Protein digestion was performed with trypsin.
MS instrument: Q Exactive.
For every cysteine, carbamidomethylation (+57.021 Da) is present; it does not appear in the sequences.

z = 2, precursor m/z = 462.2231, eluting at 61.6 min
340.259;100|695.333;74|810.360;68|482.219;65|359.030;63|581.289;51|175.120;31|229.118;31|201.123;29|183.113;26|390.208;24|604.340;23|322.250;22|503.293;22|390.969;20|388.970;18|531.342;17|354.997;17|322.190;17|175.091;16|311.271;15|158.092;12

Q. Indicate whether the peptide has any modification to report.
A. No, there is none to report.

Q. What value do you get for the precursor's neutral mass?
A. In daltons, 922.432, from (m/z − 1.00728) × 2.

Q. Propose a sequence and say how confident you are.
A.
1. LDNVCFR [0.99]

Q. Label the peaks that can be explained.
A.
175.120,y1
322.190,y2
482.219,y3
581.289,y4
695.333,y5
810.360,y6
229.118,b2
158.092,y1-NH3
201.123,a2

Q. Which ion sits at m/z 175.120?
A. The ion at m/z 175.120 is y1, corresponding to the last residue (R), charge 1+.

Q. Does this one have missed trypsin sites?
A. The peptide contains none.

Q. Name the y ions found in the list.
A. y1, y2, y3, y4, y5 and y6.